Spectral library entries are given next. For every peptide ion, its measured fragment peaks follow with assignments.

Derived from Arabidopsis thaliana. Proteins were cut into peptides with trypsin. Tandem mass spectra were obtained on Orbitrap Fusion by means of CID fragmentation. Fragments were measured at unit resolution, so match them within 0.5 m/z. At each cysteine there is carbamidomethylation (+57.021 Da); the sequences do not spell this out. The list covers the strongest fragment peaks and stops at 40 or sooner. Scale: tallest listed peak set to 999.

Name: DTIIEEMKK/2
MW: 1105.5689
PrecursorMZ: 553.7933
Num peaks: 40
312.23 62 b3-H2O
371.05 55
371.38 51
401.89 50
438.98 63
439.95 97
440.39 73
445.81 148 y7++
446.31 55
460.32 93
460.73 109
468.47 45
492.14 47
496.71 103 y8++
512.68 48
515.70 45
517.96 204
518.39 52 y4-NH3
519.12 61
532.40 56
533.81 84
535.21 75 y4
535.88 999
536.49 180
537.14 103
537.65 64
538.22 67
544.00 89
544.40 103
544.90 325 p-H2O++
545.39 60
548.21 55
646.40 53 y5-H2O
664.41 126 y5
665.27 45 y5 isotope
671.97 60
681.05 62
701.55 58 b6
777.46 120 y6
890.52 67 y7
Confidence: very high, 99%